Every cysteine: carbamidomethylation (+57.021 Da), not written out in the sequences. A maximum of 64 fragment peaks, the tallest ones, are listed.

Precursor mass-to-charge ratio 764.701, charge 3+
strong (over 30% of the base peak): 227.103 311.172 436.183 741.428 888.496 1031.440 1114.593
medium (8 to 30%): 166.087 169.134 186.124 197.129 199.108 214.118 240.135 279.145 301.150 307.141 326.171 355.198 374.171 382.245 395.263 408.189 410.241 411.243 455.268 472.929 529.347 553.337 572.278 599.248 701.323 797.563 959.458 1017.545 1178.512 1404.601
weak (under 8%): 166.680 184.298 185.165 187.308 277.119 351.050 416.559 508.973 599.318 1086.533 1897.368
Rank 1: ARESQETNDFPEFPDQIRL - 90%
Molecular formula: C99H150N28O35; Theoretical neutral mass: 2291.0818 Da; Intensity explained: 38%; Bonds covered: 8 of 18; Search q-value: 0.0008; From protein: Ras-related protein Rab-7a (rab-7, Q23146); Protein positions: 177-195; Order not fixed by the main ion series: A1-Q5, T7-D9, P14-D15, Q16-L19
Identified fragments:
| m/z | ion |
|---|---|
| 529.347 | y4 |
| 741.428 | y6 |
| 888.496 | y7 |
| 1017.545 | y8 |
| 1114.593 | y9 |
| 572.278 | b5 |
| 701.323 | b6 |
| 1031.440 | b9 |
| 1178.512 | b10 |
| 1404.601 | b12 |
| 959.458 | y16-H2O^2 |
| 374.171 | internal-FPE |

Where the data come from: Organism of origin: Caenorhabditis elegans. Sample conditions: strain: syp-4::ha(ie29); gfp::cosa-1(meIs8); genotype: HA-tagged SYP-4, GFP-tagged COSA-1; material: meiotic nuclei from germline; time: young adult (48 hours after L1); medium: peptone-enriched nematode growth medium with E. coli OP50; treatment: bait: anti-HA antibody (SYP-4::HA); extract: anti-HA immunoprecipitation, in-gel digestion. The proteins were cleaved with chymotrypsin.